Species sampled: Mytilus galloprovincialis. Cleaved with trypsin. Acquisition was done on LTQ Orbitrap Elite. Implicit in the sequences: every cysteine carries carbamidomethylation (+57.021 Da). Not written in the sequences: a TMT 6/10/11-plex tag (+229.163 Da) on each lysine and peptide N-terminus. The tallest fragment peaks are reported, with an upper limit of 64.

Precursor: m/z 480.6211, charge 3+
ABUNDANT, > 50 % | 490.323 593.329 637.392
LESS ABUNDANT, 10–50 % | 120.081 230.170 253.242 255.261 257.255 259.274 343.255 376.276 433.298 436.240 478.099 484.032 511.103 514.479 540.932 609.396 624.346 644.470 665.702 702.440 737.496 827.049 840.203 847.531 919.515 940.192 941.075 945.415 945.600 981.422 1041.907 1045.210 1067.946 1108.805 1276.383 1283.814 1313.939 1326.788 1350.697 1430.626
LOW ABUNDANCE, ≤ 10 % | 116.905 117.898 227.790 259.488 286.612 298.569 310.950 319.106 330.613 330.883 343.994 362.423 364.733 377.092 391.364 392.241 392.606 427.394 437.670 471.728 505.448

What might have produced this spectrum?
IFFPLCGK
Probability correct: 99%

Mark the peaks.
376.276 -> y1+ | 433.298 -> y2+ | 593.329 -> y3+ | 343.255 -> b1+ | 490.323 -> b2+ | 637.392 -> b3+ | 847.531 -> b5+ | 609.396 -> a3+ | 120.081 -> imm(F) | 230.170 -> tag ion

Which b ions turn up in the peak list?
b1, b2, b3 and b5.

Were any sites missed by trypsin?
No site was missed.